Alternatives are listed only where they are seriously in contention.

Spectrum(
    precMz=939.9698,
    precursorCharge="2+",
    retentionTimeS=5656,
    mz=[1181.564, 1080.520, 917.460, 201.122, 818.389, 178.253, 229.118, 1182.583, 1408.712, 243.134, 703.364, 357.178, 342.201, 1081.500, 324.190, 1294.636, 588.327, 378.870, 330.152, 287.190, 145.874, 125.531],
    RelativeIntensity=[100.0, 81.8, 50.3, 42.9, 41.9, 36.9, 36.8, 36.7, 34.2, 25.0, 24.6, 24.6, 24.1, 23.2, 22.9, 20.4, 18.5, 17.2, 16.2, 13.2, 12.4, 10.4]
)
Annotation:
m/z 588.33: y5
m/z 703.36: y6
m/z 818.39: y7
m/z 917.46: y8
m/z 1080.52: y9
m/z 1181.56: y10
m/z 1294.64: y11
m/z 1408.71: y12
m/z 229.12: b2
m/z 342.20: b3
m/z 324.19: b3-H2O
m/z 201.12: a2
m/z 243.13: internal LE
m/z 357.18: internal LEN
Top hit: EVLENLTYVDDNDVLK
ID confidence: secure
Elemental formula: C82H131N19O31
Monoisotopic mass: 1877.9258 Da
Bonds covered: 10 of 15
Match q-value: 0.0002
Measured neutral mass: 1877.925 Da
Order not shown by the fragments: E1-V2, N12-K16

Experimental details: Digestion protease: trypsin. Spectra were acquired by HCD fragmentation.